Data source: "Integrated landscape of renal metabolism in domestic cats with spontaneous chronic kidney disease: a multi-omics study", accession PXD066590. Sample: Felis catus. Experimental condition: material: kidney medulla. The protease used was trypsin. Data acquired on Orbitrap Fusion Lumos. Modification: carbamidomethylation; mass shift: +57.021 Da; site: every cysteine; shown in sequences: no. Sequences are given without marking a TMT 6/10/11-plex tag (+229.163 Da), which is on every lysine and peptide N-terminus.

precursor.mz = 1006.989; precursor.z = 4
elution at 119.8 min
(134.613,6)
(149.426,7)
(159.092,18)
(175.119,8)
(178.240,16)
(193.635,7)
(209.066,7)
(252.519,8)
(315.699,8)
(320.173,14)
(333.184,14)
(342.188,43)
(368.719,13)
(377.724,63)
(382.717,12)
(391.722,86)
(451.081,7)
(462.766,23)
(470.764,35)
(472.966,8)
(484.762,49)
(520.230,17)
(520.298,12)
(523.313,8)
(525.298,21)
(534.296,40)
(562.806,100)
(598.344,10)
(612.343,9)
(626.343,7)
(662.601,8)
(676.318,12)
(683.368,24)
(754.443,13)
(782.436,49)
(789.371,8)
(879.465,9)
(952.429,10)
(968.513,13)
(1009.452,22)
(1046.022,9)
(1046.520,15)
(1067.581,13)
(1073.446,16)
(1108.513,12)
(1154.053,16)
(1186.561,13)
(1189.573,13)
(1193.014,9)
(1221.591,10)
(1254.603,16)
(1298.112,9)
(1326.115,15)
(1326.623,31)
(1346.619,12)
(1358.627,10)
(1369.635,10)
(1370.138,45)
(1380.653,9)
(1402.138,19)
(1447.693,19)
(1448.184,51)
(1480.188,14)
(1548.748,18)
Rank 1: GTHTGVWVGVSGSEASEALSRDPETLVGYSM(+15.99)VGCQR
Probability correct: 90%
Modifications: oxidation on M31
Elemental formula: C167[13C]4H271N48[15N]O59S2
Cleavages seen: 11 of 35
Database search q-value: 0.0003
Source protein: Fatty acid synthase (FASN, A0ABI7YDG3)
Residues: 255-290
Taxon: Felis catus
Observed mass: 4023.927 Da
Order taken from the database: G1-H3, S11-V27, G28-V32, G33-Q35
Annotation: 175.12: y1 | 520.23: y4 | 1073.45: y9 | 525.30: b3 | 626.34: b4 | 683.37: b5 | 342.19: b5++ | 782.44: b6 | 391.72: b6++ | 968.51: b7 | 484.76: b7++ | 1067.58: b8 | 534.30: b8++ | 562.81: b9++ | 612.34: b10++ | 789.37: y7-CH4SO | 952.43: y8-CH4SO | 1009.45: y9-CH4SO | 1369.64: y12-NH3 | 1548.75: y14-CH4SO | 333.18: b5-H2O++ | 382.72: b6-H2O++ | 754.44: a6 | 159.09: immonium W